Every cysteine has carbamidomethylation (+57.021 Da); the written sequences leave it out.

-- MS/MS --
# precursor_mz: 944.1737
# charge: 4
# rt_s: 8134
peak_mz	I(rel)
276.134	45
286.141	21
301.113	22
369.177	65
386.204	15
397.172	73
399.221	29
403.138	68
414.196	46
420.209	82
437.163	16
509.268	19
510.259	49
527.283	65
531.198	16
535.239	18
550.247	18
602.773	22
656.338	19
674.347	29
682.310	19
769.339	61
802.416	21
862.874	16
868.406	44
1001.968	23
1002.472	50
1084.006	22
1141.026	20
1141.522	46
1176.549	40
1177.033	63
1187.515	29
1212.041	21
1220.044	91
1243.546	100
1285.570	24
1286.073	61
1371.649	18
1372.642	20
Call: QDGLLFQCNQMSADYLFQQDKPYDVSFDTGDK
Confidence in the match: confident, 99%
Modifications: only the fixed ones
Calculated monoisotopic mass: 3772.6661 Da
Precursor error: -0.1 ppm
Explained intensity: 84%
Bond coverage: 17 of 31
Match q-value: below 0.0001
Source protein: Glutamate decarboxylase 1 (unc-25, G5EDB7)
Location: 335-366
Observed mass: 3772.666 Da
Stretches of unproven order: Q1-G3, C8-Q10, D14-Y15, L16-D20, P22-D24, T29-K32
Ions assigned: y11 at 1243.546 | y21++ at 1220.044 | y4 at 420.209 | b4-NH3 at 397.172 | int. QCN at 403.138 | b5 at 527.283 | y22++ iso1 at 1286.073 | y7 at 769.339 | y17++ iso1 at 1002.472 | b5-NH3 at 510.259 | y19++ iso1 at 1141.522 | b4 at 414.196 | int. FQ at 276.134 | y8 at 868.406 | y20++ at 1176.549 | int. DGLL at 399.221 | b10-NH3 at 1187.515 | b6 at 674.347 | y22++ at 1285.570 | y17++ at 1001.968 | b3 at 301.113 | int. DGL at 286.141 | b7 at 802.416 | y19++ at 1141.026 | y12 iso1 at 1372.642 | y6 at 682.310 | b5-H2O at 509.268 | b6-H2O at 656.338 | y5 at 535.239 | y12 at 1371.649 | int. QCNQ at 531.198 | a4 at 386.204

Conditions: This one is from Caenorhabditis elegans. Sample details: material: whole animals, neuronal proteins labelled by TurboID; genotype: pan-neuronal pkc-1(A160E) gain of function; pan-neuronal TurboID; time: young adult; extract: streptavidin-enriched proteins, total peptides. Digestion was done with trypsin. Run on Q Exactive HF, fragmented with HCD.